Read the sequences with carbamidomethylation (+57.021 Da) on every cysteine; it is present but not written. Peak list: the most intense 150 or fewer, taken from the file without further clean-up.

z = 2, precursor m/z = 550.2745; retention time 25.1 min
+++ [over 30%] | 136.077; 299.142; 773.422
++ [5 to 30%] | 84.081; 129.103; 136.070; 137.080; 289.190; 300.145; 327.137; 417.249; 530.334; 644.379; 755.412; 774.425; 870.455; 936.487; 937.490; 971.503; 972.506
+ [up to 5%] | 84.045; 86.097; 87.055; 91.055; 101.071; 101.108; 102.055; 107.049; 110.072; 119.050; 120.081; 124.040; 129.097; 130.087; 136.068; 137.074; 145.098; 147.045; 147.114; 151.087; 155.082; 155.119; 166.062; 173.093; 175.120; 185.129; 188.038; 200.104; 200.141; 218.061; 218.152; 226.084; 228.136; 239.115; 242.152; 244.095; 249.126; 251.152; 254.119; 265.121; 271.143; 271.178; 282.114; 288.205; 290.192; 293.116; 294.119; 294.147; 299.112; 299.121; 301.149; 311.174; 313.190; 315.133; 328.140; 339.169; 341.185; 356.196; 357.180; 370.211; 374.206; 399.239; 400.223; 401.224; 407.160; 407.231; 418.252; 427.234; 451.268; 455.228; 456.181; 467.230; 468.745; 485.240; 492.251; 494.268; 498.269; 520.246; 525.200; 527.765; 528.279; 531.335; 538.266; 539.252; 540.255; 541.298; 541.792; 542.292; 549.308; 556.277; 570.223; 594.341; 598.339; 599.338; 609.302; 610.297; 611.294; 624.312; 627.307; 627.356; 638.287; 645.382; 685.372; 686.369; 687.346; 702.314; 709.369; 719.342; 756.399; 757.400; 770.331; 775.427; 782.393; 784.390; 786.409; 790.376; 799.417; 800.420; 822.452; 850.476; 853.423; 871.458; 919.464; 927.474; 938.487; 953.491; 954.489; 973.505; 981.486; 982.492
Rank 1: YYENIQAAK
Certainty: confident
Chemical formula: C50H74N12O16
Explained intensity: 75%
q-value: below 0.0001
Peak annotations: 147.114 y1, 218.152 y2, 289.190 y3, 417.249 y4, 530.334 y5, 644.379 y6, 773.422 y7, 936.487 y8, 468.745 y8^2+, 327.137 b2, 456.181 b3, 570.223 b4, 129.103 y1-18, 130.087 y1-17, 200.141 y2-18, 271.178 y3-18, 399.239 y4-18, 400.223 y4-17, 627.356 y6-17, 755.412 y7-18, 756.399 y7-17, 919.464 y8-17, 299.142 a2, 200.104 QA internal, 226.084 EN-18 internal, 228.136 NI internal, 242.152 IQ internal, 244.095 EN internal, 265.121 YE-28 internal, 271.143 QAA internal, 293.116 YE internal, 313.190 IQA internal, 339.169 ENI-18 internal, 356.196 NIQ internal, 357.180 ENI internal, 407.160 YEN internal, 427.234 NIQA internal, 485.240 ENIQ internal, 520.246 YENI internal, 84.045 Imm-E-18, 84.081 Imm-K-17, 86.097 Imm-L/I, 87.055 Imm-N, 101.071 Imm-Q, 101.108 Imm-K, 102.055 Imm-E, 136.077 Imm-Y, 137.080 Imm-Y isotope, 290.192 y3 isotope, 294.119 YE internal isotope, 300.145 a2 isotope, 301.149 a2 2nd isotope, 328.140 b2 isotope, 401.224 y4-17 isotope, 418.252 y4 isotope, 531.335 y5 isotope, 645.382 y6 isotope, 757.400 y7-17 isotope, 774.425 y7 isotope, 775.427 y7 2nd isotope, 937.490 y8 isotope, 938.487 y8 2nd isotope
Probable second peptide in the scan: KTANSFYLR, 2+, precursor 550.30. Ions: 175.120 y1, 288.205 y2, 451.268 y3, 598.339 y4, 685.372 y5, 799.417 y6, 870.455 y7, 971.503 y8

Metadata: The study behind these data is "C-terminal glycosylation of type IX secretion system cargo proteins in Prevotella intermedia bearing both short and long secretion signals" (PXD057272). This sample is of Prevotella intermedia ATCC 25611 = DSM 20706 origin. The sample: strain: ATCC 25611; medium: brain-heart infusion and tryptic soy broth with hemin, vitamin K and cysteine; time: 24 h growth. The protein sample was treated with trypsin for digestion. The peptides were measured on Orbitrap Fusion Lumos.